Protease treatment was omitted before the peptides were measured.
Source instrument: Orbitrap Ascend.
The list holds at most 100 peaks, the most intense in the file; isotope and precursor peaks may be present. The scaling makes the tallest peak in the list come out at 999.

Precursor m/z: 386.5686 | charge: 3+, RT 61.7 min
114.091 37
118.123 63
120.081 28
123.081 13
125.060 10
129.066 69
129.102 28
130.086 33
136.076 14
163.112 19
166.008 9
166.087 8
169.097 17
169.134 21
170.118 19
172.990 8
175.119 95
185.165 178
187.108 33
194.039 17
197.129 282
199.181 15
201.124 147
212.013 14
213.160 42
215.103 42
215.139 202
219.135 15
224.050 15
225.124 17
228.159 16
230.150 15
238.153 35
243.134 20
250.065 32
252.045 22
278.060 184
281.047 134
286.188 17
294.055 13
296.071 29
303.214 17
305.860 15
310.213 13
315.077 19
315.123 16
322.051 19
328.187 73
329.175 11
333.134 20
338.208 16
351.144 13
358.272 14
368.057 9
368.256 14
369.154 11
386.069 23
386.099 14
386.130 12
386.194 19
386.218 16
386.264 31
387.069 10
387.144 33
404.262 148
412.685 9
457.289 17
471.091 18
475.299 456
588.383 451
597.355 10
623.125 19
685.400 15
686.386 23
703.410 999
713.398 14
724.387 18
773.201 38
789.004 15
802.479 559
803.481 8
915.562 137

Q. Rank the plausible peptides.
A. EIIVDIATKR
Confidence: near certain

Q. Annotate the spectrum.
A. y1 175.119, y2 303.214, y3 404.262, y4 475.299, y4^2 238.153, y5 588.383, y6 703.410, y7 802.479, y8 915.562, y8^3 305.860, b2 243.134, y2-17 286.188, y4-18 457.289, y6-18 685.400, y6-17 686.386, b2-18 225.124, b3-18 338.208, a2 215.139, internal-IV-28 185.165, internal-VD-28 187.108, internal-IV 213.160, internal-VD 215.103, internal-TK 230.150, internal-IVD 328.187, y7+i 803.481